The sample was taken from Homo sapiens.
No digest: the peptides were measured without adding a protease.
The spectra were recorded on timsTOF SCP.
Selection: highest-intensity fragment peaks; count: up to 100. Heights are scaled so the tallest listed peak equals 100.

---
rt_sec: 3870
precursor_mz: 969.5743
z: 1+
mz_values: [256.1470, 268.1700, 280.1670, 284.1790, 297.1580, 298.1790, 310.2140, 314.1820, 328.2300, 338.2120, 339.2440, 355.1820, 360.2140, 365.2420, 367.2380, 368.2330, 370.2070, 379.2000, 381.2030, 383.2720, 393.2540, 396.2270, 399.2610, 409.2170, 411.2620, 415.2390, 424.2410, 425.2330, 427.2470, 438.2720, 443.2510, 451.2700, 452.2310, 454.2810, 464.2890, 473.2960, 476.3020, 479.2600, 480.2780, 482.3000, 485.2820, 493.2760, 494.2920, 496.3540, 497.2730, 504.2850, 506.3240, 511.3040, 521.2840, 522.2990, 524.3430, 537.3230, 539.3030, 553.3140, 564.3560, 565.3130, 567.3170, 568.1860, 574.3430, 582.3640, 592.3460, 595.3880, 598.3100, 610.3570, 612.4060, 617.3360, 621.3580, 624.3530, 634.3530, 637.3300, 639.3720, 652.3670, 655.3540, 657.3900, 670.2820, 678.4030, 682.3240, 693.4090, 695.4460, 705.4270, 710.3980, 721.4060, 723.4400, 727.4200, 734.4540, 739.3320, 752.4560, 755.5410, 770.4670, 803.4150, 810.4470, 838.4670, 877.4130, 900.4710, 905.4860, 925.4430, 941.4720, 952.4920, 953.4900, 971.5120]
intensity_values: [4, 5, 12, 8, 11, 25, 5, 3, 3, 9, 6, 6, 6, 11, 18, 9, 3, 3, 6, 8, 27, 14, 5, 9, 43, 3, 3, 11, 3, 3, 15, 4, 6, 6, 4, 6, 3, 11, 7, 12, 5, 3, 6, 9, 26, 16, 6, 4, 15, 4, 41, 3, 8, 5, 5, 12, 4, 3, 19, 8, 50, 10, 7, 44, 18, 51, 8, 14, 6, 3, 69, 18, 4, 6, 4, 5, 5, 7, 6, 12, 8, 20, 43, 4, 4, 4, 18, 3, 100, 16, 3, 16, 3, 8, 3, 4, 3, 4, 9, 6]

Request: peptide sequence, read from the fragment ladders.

A neutral mass of 968.567 Da follows from the precursor at m/z 969.5743 with charge 1+.

The y series is read from the C-terminus and starts from water plus a proton (19.018):
y? 360.2140: +341.1962 = a gap that this step does not resolve
y? 473.2960: +113.0820 = L/I
y? 574.3430: +101.0470 = T
y? 770.4670: +196.1240 = a gap, perhaps P + V
From the final y ion to the full peptide (MH+): 199.11 = a gap, perhaps A + Q

The b-ion series, read from the N-terminus, with a start of 1.007 (one proton):
b? 297.1580: +296.1507 = a gap that this step does not resolve
b? 396.2270: +99.0690 = V
b? 497.2730: +101.0460 = T
b? 610.3570: +113.0840 = L/I
b? 723.4400: +113.0830 = L/I
b? 838.4670: +115.0270 = D
The whole peptide (MH+ - H2O) lies 113.10 above the last b ion, matching L/I

Between the cleavages of b 297.1580 and y 770.4670, by the precursor mass: 97.04 = P

These singly charged ions give only part of the sequence: [199.11 Da]PVTLLDL. L is written for L/I.

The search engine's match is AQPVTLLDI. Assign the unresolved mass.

Gap 199.11 -> AQ (199.096)
Peptide mass: 968.554 Da (calculated).

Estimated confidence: very strong, 99%
Annotation:
280.1670 → internal PVT-H2O
297.1580 → b(3)
298.1790 → internal PVT
360.2140 → y(3)
368.2330 → a(4)
379.2000 → b(4)-NH3
396.2270 → b(4)
411.2620 → internal PVTL
443.2510 → internal TLLD
473.2960 → y(4)
479.2600 → b(5)-H2O
497.2730 → b(5)
524.3430 → internal PVTLL
574.3430 → y(5)
582.3640 → a(6)
592.3460 → b(6)-H2O
610.3570 → b(6)
639.3720 → internal PVTLLD
695.4460 → a(7)
705.4270 → b(7)-H2O
723.4400 → b(7)
752.4560 → y(7)-H2O
770.4670 → y(7)
838.4670 → b(8)